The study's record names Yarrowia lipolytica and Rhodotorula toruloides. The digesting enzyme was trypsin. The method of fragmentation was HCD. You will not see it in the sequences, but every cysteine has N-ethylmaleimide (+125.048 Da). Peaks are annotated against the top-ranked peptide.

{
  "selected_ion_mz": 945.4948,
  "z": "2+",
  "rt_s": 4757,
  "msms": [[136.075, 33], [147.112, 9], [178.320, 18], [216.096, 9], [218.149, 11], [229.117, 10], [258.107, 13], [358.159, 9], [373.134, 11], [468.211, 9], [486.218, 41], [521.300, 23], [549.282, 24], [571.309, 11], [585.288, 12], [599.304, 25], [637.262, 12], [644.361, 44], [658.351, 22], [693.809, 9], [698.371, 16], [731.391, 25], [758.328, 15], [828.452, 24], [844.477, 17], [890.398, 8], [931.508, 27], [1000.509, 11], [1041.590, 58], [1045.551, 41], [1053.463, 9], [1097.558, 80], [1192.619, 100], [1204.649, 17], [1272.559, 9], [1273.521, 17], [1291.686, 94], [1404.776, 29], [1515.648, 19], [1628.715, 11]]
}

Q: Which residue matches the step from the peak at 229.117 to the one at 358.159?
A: Gap of 129.042 observed, consistent with residue mass 129.043 for glutamate (E).

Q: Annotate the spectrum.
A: 147.11 is y_1; 218.15 is y_2; 229.12 is b_2; 258.11 is int(EQ); 358.16 is b_3; 373.13 is int(DEQ); 468.21 is b_4-H2O; 486.22 is b_4; 571.31 is a_5; 599.30 is b_5; 644.36 is y_6; 698.37 is b_6; 731.39 is y_7; 844.48 is y_8; 931.51 is y_9; 1045.55 is y_10; 1192.62 is y_11; 1291.69 is y_12; 1404.78 is y_13

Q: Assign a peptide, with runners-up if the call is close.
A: LDEQIVFNSLSPESIAK
Probability correct: 0.99
Also possible: nothing close

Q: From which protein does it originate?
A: Heat shock protein/chaperonin (Rt10032_c10g4268, A0A511KIP3, Rhodotorula toruloides), residues 689 to 705 (shared; other genes: 2).

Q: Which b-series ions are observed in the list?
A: b2, b3, b4, b5 and b6.